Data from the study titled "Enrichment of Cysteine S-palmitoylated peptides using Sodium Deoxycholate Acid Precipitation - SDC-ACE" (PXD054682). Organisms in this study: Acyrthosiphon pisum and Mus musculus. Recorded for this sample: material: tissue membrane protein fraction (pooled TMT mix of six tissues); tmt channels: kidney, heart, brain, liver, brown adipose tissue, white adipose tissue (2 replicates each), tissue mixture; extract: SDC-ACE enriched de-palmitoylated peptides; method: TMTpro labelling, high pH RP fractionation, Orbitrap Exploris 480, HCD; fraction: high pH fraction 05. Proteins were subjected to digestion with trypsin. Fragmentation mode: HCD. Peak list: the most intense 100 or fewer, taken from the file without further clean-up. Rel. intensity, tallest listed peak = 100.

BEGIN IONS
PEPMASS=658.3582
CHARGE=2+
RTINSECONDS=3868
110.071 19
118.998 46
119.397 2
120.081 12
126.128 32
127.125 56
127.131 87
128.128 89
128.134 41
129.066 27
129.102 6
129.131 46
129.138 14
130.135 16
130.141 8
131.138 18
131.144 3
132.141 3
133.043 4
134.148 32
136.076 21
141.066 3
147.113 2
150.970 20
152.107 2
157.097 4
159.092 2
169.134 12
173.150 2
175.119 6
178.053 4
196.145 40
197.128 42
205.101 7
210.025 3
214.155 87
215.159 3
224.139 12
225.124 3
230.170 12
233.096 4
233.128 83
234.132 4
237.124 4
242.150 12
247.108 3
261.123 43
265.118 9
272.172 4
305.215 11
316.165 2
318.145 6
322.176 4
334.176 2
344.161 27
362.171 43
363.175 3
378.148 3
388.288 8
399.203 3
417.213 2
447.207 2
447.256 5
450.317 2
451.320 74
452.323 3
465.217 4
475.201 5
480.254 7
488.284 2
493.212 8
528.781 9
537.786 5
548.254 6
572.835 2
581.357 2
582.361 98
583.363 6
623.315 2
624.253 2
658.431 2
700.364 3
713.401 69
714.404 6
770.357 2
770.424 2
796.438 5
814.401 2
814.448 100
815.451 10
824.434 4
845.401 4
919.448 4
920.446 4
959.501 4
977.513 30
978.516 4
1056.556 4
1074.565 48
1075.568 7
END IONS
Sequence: QIPYTMMK[TMTpro] 0.99
PTMs: a TMTpro tag on K8
Molecular formula: C53[13C]7H99N11[15N]2O15S2
Error: +1.4 ppm
Marked peaks:
451.32	y(1)
582.36	y(2)
713.40	y(3)
814.45	y(4)
977.51	y(5)
1074.57	y(6)
537.79	y(6)^2+
242.15	b(2)
796.44	y(4)-H2O
959.50	y(5)-H2O
480.25	y(5)-H2O^2+
1056.56	y(6)-H2O
528.78	y(6)-H2O^2+
224.14	b(2)-H2O
225.12	b(2)-NH3
322.18	b(3)-NH3
214.16	a(2)
205.10	TM-CO internal
233.10	TM internal
233.13	PY-CO internal
237.12	YT-CO internal
247.11	YT-H2O internal
261.12	PY internal
265.12	YT internal
344.16	PYT-H2O internal
362.17	PYT internal
493.21	PYTM internal
624.25	PYTMM internal
136.08	immonium Y
305.22	intact tag
126.13	reporter ion
127.13	reporter ion
127.13	reporter ion
128.13	reporter ion
128.13	reporter ion
129.13	reporter ion
129.14	reporter ion
130.14	reporter ion
130.14	reporter ion
131.14	reporter ion
131.14	reporter ion
132.14	reporter ion
134.15	reporter ion
215.16	a(2) isotope
234.13	PY-CO internal isotope
363.18	PYT internal isotope
452.32	y(1) isotope
583.36	y(2) isotope
714.40	y(3) isotope
815.45	y(4) isotope
978.52	y(5) isotope
1075.57	y(6) isotope